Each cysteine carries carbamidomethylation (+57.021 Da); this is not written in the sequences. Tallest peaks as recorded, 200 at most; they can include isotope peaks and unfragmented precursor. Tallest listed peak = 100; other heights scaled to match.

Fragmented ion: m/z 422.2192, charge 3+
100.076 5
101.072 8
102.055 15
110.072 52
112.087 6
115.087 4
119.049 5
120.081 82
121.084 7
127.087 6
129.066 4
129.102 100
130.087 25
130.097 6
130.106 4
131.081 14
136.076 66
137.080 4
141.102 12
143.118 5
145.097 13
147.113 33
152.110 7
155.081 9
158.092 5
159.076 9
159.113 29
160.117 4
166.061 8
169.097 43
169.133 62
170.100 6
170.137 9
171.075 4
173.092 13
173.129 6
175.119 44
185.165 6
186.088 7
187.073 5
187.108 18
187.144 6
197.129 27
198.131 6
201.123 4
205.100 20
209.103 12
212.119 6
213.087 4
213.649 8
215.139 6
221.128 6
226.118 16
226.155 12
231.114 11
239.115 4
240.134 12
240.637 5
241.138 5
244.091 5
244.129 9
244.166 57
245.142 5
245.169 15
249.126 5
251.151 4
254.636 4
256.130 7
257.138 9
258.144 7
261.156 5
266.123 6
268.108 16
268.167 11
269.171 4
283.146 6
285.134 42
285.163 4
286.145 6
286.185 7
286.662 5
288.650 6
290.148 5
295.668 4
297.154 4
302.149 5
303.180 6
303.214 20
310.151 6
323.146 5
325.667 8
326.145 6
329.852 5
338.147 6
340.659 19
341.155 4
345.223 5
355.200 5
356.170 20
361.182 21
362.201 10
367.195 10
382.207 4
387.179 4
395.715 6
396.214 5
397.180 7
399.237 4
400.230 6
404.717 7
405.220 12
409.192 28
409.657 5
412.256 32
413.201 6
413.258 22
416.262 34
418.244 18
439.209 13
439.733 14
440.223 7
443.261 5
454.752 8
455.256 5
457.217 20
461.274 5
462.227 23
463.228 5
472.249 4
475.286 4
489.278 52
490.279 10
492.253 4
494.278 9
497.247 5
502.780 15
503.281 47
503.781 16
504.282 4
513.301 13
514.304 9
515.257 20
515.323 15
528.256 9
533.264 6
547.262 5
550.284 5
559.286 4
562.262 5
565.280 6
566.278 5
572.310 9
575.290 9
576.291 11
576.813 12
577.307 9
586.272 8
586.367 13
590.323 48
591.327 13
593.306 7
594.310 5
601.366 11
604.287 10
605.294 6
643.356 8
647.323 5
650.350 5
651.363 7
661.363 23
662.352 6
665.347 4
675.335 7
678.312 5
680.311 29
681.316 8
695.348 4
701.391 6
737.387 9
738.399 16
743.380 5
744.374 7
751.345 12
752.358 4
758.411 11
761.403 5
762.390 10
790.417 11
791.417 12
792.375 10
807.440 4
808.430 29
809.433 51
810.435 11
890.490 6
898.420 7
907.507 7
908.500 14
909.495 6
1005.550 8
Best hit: FHATFATADRK (confidence 99%)
PTMs: none
Theoretical neutral mass: 1263.6360 Da
Intensity explained: 32%
Observed mass: 1263.636 Da
Peptide ends: one end was not made by the enzyme
Fragment matches:
110.07	imm(H)
112.09	imm(R-NH3)
120.08	imm(F)
121.08	imm(F) isotope
129.10	y1-H2O
130.09	y1-NH3
130.11	y1-H2O isotope
147.11	y1
152.11	y2++
226.12	int. ATA-H2O
244.13	int. ATA
245.14	y4++
257.14	a2
285.13	b2
286.19	y2-NH3
286.66	y5-H2O++
295.67	y5++
303.21	y2
310.15	int. HAT
356.17	b3
395.72	y7-H2O++
396.21	y7-H2O++ isotope
400.23	y3-H2O
404.72	y7++
418.24	y3
439.21	b4-H2O
457.22	b4
472.25	y4-NH3
489.28	y4
490.28	y4 isotope
550.28	y10-H2O++
559.29	y10++
572.31	y5-H2O
576.29	a5
586.27	b5-H2O
590.32	y5
591.33	y5 isotope
604.29	b5
605.29	b5 isotope
643.36	y6-H2O
661.36	y6
790.42	y7-H2O
808.43	y7

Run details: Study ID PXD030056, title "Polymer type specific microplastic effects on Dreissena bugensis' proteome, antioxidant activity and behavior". The analysed material came from Dreissena rostriformis bugensis. Peptides were generated by digestion with trypsin. The instrument used was Q Exactive HF-X.